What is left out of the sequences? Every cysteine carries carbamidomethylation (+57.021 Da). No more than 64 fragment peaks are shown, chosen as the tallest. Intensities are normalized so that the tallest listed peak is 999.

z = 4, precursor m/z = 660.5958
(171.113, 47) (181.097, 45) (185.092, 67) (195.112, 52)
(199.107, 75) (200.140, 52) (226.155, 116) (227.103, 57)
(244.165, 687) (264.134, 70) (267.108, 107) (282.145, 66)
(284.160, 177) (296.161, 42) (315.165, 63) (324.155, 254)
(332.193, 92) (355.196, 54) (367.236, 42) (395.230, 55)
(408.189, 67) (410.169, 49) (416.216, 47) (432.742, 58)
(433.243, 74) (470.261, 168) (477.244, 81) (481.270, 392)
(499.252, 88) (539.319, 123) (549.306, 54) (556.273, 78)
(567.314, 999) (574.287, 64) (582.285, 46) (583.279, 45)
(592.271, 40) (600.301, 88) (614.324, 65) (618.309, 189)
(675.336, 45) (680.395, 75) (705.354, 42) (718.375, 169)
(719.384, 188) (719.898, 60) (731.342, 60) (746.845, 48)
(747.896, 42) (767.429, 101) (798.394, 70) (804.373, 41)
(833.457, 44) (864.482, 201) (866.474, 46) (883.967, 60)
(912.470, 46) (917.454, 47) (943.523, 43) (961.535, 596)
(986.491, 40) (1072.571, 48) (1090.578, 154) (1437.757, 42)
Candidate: no reliable match

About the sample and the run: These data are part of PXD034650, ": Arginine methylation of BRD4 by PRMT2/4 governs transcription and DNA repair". Organism: Homo sapiens. Experimental condition: strain: HEK293T; material: Myc-BRD4 immunoprecipitate gel band; genotype: overexpression of Myc-BRD4. Protease used: trypsin. Peptides were fragmented with HCD and the spectra were recorded on Orbitrap Fusion Lumos.